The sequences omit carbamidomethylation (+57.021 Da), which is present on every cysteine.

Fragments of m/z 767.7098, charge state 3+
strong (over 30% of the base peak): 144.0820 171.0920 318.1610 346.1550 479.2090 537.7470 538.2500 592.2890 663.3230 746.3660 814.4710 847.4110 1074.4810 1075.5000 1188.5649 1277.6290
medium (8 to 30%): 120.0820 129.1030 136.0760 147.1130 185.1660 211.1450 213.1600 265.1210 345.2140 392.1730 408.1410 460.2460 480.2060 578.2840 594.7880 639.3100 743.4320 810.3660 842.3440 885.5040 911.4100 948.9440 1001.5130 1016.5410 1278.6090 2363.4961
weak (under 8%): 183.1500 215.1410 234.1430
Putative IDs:
1. VLQM(ox)LRDEFELTM(ox)ALSGCR [0.99]
Molecular formula: C96H161N27O32S3
Explained intensity: 32%
Cleavages seen: 9 of 18
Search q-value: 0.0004
What each peak is: 120.08 imm F; 185.17 a2; 213.16 b2; 392.17 y3; 479.21 y4; 592.29 y5; 639.31 b10++; 663.32 y6; 746.37 b12++; 810.37 y7; 847.41 y8-CH4SO; 911.41 y8; 1001.51 b8; 1277.63 b10

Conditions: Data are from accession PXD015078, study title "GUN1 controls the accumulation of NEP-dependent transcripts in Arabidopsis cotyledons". Sample species: Arabidopsis thaliana. Sample conditions: strain: Col-0; genotype: wild type; material: seedlings (cotyledons); treatment: none (no lincomycin); time: 6 days after sowing; extract: soluble protein fraction. Digestion was done with trypsin. Instrument for these spectra: Q Exactive.